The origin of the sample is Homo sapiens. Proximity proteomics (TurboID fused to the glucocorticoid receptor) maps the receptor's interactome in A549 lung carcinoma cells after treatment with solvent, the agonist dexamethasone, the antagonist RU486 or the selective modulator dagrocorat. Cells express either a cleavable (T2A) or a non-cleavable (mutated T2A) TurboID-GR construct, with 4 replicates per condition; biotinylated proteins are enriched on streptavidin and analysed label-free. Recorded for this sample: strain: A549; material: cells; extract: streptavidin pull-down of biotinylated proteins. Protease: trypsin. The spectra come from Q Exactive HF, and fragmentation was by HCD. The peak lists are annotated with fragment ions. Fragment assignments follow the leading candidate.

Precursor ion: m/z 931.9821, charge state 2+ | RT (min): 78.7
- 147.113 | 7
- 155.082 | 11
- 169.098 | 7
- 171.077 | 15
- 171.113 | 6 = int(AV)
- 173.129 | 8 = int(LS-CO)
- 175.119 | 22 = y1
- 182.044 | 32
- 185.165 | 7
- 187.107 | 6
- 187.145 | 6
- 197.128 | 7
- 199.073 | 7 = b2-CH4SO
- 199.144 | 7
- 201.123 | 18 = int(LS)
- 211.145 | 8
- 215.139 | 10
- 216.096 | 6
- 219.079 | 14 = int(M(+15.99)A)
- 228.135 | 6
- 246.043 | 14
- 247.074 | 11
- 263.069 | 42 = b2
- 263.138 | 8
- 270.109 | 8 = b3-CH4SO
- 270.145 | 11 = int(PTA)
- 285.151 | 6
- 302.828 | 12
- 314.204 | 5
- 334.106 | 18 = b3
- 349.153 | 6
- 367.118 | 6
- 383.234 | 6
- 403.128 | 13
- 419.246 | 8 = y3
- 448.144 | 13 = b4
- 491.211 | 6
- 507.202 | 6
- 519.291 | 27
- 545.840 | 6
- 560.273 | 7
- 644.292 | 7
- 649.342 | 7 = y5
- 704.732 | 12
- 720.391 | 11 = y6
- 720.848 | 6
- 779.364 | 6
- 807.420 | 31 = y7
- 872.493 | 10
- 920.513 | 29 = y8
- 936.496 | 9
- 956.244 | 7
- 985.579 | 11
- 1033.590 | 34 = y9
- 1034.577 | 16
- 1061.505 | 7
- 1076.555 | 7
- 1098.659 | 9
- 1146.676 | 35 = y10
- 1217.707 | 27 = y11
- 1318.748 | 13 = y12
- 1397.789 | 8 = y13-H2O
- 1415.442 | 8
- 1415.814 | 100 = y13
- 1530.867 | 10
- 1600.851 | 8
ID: DM(+15.99)ANPTALLLSAVMMLR
Confidence: 99%
Mods: oxidation on M2; Theoretical neutral mass: 1861.9464 Da; Precursor error: +1.7 ppm; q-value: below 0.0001; Residues whose order the peaks leave open: D1-M2, V13-M14, M15-L16